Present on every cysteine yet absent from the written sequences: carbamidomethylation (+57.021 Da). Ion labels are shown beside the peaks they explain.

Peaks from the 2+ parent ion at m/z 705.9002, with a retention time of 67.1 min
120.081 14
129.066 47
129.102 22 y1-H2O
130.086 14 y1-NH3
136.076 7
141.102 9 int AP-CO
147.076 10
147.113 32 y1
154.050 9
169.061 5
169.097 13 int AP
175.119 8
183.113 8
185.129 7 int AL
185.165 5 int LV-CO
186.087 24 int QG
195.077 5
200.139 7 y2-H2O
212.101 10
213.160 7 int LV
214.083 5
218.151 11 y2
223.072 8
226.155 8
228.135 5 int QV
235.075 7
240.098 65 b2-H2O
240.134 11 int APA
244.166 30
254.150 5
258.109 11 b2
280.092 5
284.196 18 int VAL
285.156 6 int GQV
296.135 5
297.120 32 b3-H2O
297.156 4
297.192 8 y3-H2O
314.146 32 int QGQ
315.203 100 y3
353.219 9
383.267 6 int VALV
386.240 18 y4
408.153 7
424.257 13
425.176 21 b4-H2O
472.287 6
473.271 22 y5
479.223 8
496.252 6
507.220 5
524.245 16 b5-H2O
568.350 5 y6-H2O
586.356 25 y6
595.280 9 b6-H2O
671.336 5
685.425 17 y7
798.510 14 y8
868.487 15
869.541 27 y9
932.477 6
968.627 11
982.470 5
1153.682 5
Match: EQGQVALVLSAPAK
Chance of being right: 99%
PTMs: none; Elemental formula: C62H107N17O20; Calculated mass: 1409.7878 Da; Bonds covered: 10 of 13; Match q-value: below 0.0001; Organism: Proteus mirabilis; Precursor neutral mass: 1409.786 Da; Residues the ladder does not order: E1-Q2, G3-V5

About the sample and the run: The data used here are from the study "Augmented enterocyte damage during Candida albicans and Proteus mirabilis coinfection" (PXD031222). The study covers Candida albicans and Proteus mirabilis HI4320. Sample details: strain: HI4320; medium: KBM cell culture medium; treatment: none (unconditioned medium); time: 5 h. Digestion enzyme: trypsin. Instrument of acquisition: Q Exactive HF.